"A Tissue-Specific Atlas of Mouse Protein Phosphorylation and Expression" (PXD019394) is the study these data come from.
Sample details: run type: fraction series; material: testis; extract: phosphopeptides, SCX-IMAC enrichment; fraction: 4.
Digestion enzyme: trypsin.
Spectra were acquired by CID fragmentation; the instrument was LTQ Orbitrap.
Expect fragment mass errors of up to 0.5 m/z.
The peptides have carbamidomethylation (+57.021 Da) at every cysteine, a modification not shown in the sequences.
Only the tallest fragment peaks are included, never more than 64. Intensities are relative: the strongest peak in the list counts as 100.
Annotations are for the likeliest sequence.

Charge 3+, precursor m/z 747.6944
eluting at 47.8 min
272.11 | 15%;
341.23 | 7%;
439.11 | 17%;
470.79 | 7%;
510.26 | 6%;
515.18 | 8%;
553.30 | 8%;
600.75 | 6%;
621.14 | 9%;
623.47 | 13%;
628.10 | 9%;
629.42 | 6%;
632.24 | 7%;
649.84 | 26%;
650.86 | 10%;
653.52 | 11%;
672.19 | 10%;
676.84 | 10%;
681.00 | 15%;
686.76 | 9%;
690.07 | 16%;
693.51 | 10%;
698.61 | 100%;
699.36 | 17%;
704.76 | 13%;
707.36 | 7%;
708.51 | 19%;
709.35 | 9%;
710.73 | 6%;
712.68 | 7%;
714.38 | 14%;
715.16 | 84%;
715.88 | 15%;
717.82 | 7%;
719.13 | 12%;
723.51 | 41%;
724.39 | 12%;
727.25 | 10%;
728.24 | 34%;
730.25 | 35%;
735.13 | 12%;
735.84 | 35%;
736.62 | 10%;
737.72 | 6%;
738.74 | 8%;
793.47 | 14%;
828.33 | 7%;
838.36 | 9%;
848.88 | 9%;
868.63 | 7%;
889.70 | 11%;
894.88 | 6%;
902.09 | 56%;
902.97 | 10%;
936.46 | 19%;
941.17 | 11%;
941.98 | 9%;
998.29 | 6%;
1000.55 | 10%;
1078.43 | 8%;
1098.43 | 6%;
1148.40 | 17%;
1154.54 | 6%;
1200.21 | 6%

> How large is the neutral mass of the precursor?
The value is 2240.061 Da, the product of (m/z − 1.00728) and 3.

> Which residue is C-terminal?
Arginine, i.e. R.

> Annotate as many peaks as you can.
ion	m/z
y2 +PR	272.11
y3 +S[Phospho]	439.11
y7	838.36
y13 2+	707.36
y19 2+	1000.55
b7	727.25
b8 +T	828.33
b18 2+	902.09
y3-H3PO4	341.23
y5-NH3	621.14
y16-H2O 2+	848.88
y18-H3PO4 2+	894.88
b13-H2O 2+	649.84
b14-H2O 2+	693.51
b16-H2O 2+	793.47
b19-H3PO4 2+	936.46
parent-H3PO4 3+	715.16

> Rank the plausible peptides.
{"LQLDGSLTLNSSSSSLQAS[Phospho]PR": "95%"}

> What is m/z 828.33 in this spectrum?
m/z 828.33 is labelled b8, which refers to the first 8 residues (LQLDGSLT), charge 1+.

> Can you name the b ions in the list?
b7, b8 and b18.

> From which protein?
Enhancer of mRNA-decapping protein 4 (Edc4, Q3UJB9), residues 662 to 682.